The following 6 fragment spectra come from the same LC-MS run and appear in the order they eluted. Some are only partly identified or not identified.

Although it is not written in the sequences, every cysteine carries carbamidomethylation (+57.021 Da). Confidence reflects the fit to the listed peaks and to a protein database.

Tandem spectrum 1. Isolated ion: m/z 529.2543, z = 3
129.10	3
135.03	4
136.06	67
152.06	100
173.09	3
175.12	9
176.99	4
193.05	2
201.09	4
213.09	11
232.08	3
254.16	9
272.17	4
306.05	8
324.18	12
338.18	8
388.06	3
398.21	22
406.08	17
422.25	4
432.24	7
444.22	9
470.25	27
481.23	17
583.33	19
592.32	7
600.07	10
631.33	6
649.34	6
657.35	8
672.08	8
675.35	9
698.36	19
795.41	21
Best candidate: PRPATS(+79.97)TPDLASHR
Confidence in the match: low, 40%
Runners-up: PRPATST(+79.97)PDLASHR - very low, 30%; PRPAT(+79.97)STPDLASHR - very low, 25%
Localization is not certain.
Labelled peaks, taking the likeliest candidate: [(175.12, "y1"), (254.16, "b2"), (398.21, "y7++"), (422.25, "b4"), (470.25, "y4"), (583.33, "y5"), (592.32, "b6-H3PO4"), (698.36, "y6"), (795.41, "y7")]

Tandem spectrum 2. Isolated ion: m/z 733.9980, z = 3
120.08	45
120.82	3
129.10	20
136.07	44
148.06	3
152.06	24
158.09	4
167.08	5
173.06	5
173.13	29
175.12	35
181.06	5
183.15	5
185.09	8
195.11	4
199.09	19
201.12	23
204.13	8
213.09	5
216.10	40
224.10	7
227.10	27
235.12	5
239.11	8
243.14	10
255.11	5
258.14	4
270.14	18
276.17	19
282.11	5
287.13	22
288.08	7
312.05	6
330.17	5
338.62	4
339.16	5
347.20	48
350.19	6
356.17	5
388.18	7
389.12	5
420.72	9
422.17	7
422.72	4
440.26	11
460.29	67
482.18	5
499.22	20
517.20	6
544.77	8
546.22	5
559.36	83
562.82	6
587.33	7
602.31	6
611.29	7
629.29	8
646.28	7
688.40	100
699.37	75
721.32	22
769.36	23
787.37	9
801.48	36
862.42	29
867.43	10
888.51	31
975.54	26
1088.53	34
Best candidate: SQATSPGQT(+79.97)N(+0.98)GDSSLEVLATR
Confidence in the match: medium, 80%
Labelled peaks: [(158.09, "y1-NH3"), (167.08, "int(SP-H2O)"), (173.06, "int(N(+0.98)G)"), (173.13, "int(SL-CO)"), (175.12, "y1"), (185.09, "int(SP)"), (201.12, "int(SL)"), (216.10, "b2"), (276.17, "y2"), (287.13, "b3"), (288.08, "int(N(+0.98)GD)"), (330.17, "y3-NH3"), (347.20, "y3"), (388.18, "b4"), (460.29, "y4"), (559.36, "y5"), (629.29, "b7"), (688.40, "y6"), (801.48, "y7"), (888.51, "y8"), (975.54, "y9")]

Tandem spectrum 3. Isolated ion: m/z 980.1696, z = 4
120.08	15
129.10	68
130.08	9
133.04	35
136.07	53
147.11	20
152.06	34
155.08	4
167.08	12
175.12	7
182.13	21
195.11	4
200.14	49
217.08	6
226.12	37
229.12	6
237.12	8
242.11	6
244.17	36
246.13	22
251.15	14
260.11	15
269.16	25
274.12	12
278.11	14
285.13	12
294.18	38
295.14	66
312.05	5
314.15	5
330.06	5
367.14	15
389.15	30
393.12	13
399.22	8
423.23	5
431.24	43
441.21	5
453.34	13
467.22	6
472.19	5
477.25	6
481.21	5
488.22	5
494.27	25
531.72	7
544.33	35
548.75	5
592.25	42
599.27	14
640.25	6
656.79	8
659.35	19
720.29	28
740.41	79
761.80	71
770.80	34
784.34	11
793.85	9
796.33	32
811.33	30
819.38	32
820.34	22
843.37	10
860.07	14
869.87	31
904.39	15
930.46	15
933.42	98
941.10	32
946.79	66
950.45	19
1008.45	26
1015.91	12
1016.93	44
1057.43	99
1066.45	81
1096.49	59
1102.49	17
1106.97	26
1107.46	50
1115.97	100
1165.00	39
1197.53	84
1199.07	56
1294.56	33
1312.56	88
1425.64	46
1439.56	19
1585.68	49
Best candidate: unassigned

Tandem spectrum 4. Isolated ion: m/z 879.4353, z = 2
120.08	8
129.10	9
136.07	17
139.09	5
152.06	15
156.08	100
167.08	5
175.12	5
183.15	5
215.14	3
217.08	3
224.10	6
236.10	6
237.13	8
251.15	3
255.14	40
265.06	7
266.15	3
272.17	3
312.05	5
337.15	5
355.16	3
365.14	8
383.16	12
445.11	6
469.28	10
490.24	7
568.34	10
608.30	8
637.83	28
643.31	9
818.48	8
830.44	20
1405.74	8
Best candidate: S(+79.97)PSELFAQHIVTIVH
Confidence in the match: high, 99%
Molecular formula: C77H121N20O25P
Bonds covered: 6 of 14
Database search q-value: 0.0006
Labelled peaks: [(120.08, "imm F"), (156.08, "y1"), (167.08, "b2-H3PO4"), (215.14, "int(TI)"), (217.08, "int(SE)"), (237.13, "y2-H2O"), (251.15, "int(HI)"), (255.14, "y2"), (265.06, "b2"), (383.16, "b4-H3PO4"), (469.28, "y4"), (490.24, "b9-H3PO4++"), (568.34, "y5"), (643.31, "b6-H3PO4"), (818.48, "y7"), (830.44, "p-H3PO4++"), (1405.74, "b13-H3PO4")]

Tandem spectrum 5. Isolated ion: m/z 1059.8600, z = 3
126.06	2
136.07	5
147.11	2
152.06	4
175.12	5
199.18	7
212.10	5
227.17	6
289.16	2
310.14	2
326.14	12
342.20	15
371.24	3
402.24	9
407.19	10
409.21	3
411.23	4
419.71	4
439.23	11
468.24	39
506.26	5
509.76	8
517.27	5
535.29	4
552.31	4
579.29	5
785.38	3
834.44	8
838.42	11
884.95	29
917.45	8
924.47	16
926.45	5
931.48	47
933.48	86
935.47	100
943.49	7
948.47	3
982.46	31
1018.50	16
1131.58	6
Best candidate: LLDYPNNLLSAPPPDVTQLT(+79.97)PPSHDLNR
Confidence in the match: fairly high, 90%
Molecular formula: C138H218N37O47P
Bonds covered: 10 of 27
Labelled peaks: [(175.12, "y1"), (199.18, "a2"), (212.10, "int(PN)"), (227.17, "b2"), (289.16, "y2"), (310.14, "int(PPD)"), (326.14, "int(PNN)"), (342.20, "b3"), (402.24, "y3"), (407.19, "int(PPPD)"), (409.21, "int(PPDV)"), (419.71, "y7++"), (439.23, "int(PNNL)"), (468.24, "y8++"), (506.26, "int(PPPDV)"), (509.76, "y9-H3PO4++"), (517.27, "y4"), (552.31, "int(PNNLL)"), (838.42, "y7"), (884.95, "y16-H3PO4++"), (917.45, "y8-H2O"), (926.45, "b8-NH3"), (933.48, "y17-H3PO4++"), (935.47, "y8"), (943.49, "b8"), (982.46, "y17++"), (1018.50, "y9-H3PO4"), (1131.58, "y10-H3PO4")]

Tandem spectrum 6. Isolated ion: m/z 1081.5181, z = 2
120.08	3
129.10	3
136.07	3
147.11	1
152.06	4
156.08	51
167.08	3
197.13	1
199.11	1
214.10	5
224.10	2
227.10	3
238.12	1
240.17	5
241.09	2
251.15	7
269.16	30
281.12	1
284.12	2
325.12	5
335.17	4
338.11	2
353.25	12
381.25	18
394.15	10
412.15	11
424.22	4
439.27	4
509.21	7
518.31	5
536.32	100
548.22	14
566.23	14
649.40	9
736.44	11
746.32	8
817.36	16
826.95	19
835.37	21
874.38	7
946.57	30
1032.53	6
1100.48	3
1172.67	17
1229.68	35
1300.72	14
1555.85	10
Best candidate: GGGGGGS(+79.97)PGPTAGPEPLSLPGILH
Confidence in the match: high, 99%
Molecular formula: C91H145N26O33P
Bonds covered: 12 of 23
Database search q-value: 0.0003
Labelled peaks: [(156.08, "y1"), (199.11, "int(PT)"), (227.10, "int(PE)"), (251.15, "y2-H2O"), (269.16, "y2"), (284.12, "int(GPE)"), (325.12, "b6-H2O"), (381.25, "int(LPGI)"), (412.15, "b7-H3PO4"), (424.22, "int(PGPTA)"), (439.27, "y4"), (509.21, "b8-H3PO4"), (536.32, "y5"), (566.23, "b9-H3PO4"), (649.40, "y6"), (736.44, "y7"), (826.95, "y17++"), (835.37, "b12-H3PO4"), (946.57, "y9"), (1032.53, "p-H3PO4++"), (1172.67, "y11"), (1229.68, "y12"), (1300.72, "y13"), (1555.85, "y16")]

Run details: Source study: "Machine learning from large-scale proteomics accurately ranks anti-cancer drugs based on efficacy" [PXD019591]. Material from Homo sapiens was analysed. Experimental condition: material: cancer cell line. The proteins had been digested by trypsin. Instrument of acquisition: Q Exactive Plus.